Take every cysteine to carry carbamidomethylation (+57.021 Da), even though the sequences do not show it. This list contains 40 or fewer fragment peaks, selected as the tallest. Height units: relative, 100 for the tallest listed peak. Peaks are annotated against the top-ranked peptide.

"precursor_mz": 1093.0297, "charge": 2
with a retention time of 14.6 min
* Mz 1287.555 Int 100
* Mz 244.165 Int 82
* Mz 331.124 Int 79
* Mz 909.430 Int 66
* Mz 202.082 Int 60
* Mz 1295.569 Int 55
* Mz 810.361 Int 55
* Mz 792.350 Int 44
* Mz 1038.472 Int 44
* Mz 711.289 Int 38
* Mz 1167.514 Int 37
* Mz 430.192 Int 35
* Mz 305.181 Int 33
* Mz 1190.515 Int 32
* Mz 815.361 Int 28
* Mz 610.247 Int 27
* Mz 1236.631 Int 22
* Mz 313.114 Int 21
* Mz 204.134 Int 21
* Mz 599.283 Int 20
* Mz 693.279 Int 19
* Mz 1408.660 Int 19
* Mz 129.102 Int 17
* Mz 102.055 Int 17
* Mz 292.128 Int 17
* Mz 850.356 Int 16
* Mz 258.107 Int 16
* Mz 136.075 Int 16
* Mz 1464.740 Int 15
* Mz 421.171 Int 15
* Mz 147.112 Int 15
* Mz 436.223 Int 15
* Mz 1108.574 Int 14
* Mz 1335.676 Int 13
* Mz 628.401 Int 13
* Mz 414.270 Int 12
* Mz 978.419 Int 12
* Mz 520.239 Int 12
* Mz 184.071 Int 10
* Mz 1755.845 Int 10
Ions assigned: 147.112 (y1 +K), 244.165 (y2 +P), 414.270 (y4 +GI), 628.401 (y6 +TL), 1108.574 (y10), 1236.631 (y11 +Q), 1464.740 (y13 +EV), 1755.845 (y15 +YQ), 202.082 (b2 +NS), 331.124 (b3 +E), 430.192 (b4 +V), 850.356 (b7 +YQE), 129.102 (y1-H2O), 184.071 (b2-H2O), 313.114 (b3-H2O), 258.107 (int. QE), 292.128 (int. YQ), 421.171 (int. YQE), 520.239 (int. EVYQ), 102.055 (imm(E)), 136.075 (imm(Y))
Candidate: NSEVYQEVQAM[Oxidation]FDTLGIPK (firm, 99%)
Modifications: oxidation on M11; Chemical formula: C96H149N23O33S; Monoisotopic mass: 2184.0409 Da; Matched intensity: 43%; Observed mass: 2184.045 Da; Order not fixed by the main ion series: N1-S2, Y5-Q6, A10-D13, T14-L15, G16-I17

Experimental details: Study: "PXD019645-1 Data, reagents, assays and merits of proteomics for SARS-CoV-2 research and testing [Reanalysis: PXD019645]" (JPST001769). The digesting enzyme was trypsin. Which instrument? Orbitrap Fusion Lumos.